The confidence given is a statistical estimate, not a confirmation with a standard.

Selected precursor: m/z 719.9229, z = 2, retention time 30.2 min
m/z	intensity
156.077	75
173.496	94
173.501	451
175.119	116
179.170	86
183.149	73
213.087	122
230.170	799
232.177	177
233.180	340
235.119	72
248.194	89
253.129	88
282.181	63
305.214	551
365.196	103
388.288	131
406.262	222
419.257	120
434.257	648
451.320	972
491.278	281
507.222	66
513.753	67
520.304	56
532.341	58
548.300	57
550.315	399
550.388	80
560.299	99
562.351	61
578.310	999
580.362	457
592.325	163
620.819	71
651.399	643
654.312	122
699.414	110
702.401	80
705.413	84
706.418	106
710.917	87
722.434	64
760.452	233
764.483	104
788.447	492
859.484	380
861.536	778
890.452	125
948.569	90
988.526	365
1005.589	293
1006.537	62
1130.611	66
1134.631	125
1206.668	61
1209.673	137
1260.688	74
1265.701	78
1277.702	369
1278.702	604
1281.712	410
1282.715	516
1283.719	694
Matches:
  [TMTpro]-EGSPLAEK[TMTpro] - 99%
Molecular formula: C51[13C]14H109N11[15N]4O20
Calculated mass: 1437.8324 Da
Error: -0.8 ppm
Bond coverage: 7 of 7
Neutral mass: 1437.831 Da
Peak annotations: 282.181 is internal PLA | 305.214 is cleaved tag | 406.262 is a1 | 434.257 is b1 | 451.320 is y1 | 491.278 is b2 | 550.315 is a3 | 560.299 is b3-H2O | 562.351 is y2-H2O | 578.310 is b3 | 580.362 is y2 | 651.399 is y3 | 710.917 is precursor-H2O++ | 760.452 is a5 | 764.483 is y4 | 788.447 is b5 | 859.484 is b6 | 861.536 is y5 | 948.569 is y6 | 988.526 is b7 | 1005.589 is y7

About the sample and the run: Taxonomy: Rattus norvegicus. Sample details: material: whole brain. Protein cleavage by trypsin. Fragmentation was carried out by HCD, with Orbitrap Fusion as the instrument.